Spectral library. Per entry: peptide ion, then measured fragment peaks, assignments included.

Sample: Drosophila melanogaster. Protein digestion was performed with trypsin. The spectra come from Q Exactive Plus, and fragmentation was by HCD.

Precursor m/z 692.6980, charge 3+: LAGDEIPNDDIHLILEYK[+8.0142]
147.1131 -> 6
155.1272 -> 9 (y(1))
157.1339 -> 32 (a(2))
159.0920 -> 10
173.0560 -> 10 (int. GD)
173.1287 -> 10
175.1191 -> 6
183.1495 -> 5
185.1287 -> 26 (b(2))
185.1652 -> 16
187.1445 -> 6
197.1288 -> 8
199.1809 -> 11 (int. LI-28)
201.1236 -> 14 (int. DI-28)
213.1601 -> 12
215.1395 -> 18 (int. EI-28)
227.1758 -> 8 (int. LI)
229.1187 -> 9 (int. DI)
242.1500 -> 5 (b(3))
243.1345 -> 14 (int. EI)
244.0934 -> 7 (int. AGD)
245.0772 -> 6 (int. DE)
302.0988 -> 28 (int. GDE)
318.1913 -> 18 (y(2))
357.1778 -> 7 (b(4))
373.1357 -> 9 (int. AGDE)
387.1880 -> 5
415.1828 -> 5 (int. GDEI)
441.1976 -> 5
442.1571 -> 6 (int. PNDD)
458.2250 -> 8 (a(5))
468.2116 -> 5 (b(5)-18)
486.2202 -> 12 (b(5))
488.2873 -> 6
514.3119 -> 7
545.3080 -> 11
560.3179 -> 8 (y(4))
574.3211 -> 9
673.4022 -> 6 (y(5))
674.3600 -> 10
685.3471 -> 6
694.3920 -> 8
723.3677 -> 6
738.8954 -> 5
739.3936 -> 100 (y(12)^2)
747.9058 -> 7
786.4870 -> 5 (y(6))
794.4067 -> 8
795.9357 -> 8 (y(13)^2)
804.4496 -> 7
805.3821 -> 5
821.4211 -> 11
868.9711 -> 7
918.4852 -> 9
919.0064 -> 4
923.5455 -> 10 (y(7))
946.4838 -> 9 (y(16)^2)
978.4678 -> 6
982.0043 -> 4 (y(17)^2)
991.5256 -> 12
1036.6285 -> 5 (y(8))
1091.5544 -> 8
1160.5948 -> 8
1477.7795 -> 33 (y(12))
Confidence: 99%